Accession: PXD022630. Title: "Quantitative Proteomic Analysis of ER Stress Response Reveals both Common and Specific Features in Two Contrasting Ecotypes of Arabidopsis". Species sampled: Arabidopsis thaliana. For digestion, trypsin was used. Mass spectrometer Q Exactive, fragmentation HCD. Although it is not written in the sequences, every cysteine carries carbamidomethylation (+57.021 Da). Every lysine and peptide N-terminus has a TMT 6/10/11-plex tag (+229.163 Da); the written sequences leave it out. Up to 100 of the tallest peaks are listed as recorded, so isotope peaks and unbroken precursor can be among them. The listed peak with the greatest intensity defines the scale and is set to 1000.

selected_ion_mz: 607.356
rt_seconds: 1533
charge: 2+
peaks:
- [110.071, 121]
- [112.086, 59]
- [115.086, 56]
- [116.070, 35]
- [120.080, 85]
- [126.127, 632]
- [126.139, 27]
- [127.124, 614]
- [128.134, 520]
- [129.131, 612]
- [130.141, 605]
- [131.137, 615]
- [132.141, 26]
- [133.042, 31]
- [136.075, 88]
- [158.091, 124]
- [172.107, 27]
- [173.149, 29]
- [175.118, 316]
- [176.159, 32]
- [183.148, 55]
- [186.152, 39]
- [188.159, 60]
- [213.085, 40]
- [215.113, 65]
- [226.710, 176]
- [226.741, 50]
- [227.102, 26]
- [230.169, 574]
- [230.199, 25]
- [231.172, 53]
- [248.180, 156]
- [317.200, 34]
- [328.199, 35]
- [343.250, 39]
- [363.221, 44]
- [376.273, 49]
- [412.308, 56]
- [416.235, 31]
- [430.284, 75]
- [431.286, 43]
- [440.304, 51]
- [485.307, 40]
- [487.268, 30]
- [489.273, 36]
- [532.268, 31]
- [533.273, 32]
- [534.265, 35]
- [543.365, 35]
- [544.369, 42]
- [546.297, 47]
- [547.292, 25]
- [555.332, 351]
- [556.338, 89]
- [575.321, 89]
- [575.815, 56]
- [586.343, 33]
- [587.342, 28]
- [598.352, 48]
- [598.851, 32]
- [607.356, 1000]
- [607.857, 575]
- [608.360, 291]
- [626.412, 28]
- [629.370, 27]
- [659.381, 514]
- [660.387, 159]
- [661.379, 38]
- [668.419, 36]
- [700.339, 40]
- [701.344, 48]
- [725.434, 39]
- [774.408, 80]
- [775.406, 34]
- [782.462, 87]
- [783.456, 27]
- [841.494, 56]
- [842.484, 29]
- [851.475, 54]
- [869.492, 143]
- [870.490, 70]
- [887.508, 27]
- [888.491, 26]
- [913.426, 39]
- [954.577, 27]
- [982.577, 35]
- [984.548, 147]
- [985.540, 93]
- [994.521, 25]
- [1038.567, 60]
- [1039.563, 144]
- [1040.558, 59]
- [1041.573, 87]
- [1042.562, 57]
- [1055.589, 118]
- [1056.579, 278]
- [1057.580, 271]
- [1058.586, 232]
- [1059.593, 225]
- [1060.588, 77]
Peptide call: PIDLGGSLGR - high, 99%
Modified residues: only the fixed ones
Share of listed intensity explained: 69%
Residues the ladder does not order: none
Fragment assignments:
112.086 imm(R-NH3)
126.127 reporter ion
127.124 reporter ion
128.134 reporter ion
129.131 reporter ion
130.141 reporter ion
131.137 reporter ion
132.141 reporter ion isotope
158.091 y1-NH3
175.118 y1
215.113 y2-NH3
230.169 tag ion
231.172 tag ion isotope
328.199 y3-NH3
412.308 a2
440.304 b2
489.273 y5
546.297 y6
547.292 y6 isotope
555.332 b3
556.338 b3 isotope
598.352 parent-H2O++
598.851 parent-H2O++ isotope
607.356 parent++
607.857 parent++ isotope
608.360 parent++ 2nd isotope
659.381 y7
660.387 y7 isotope
661.379 y7 2nd isotope
668.419 b4
725.434 b5
774.408 y8
775.406 y8 isotope
782.462 b6
783.456 b6 isotope
841.494 a7
842.484 a7 isotope
851.475 b7-H2O
869.492 b7
870.490 b7 isotope
887.508 y9
954.577 a8
982.577 b8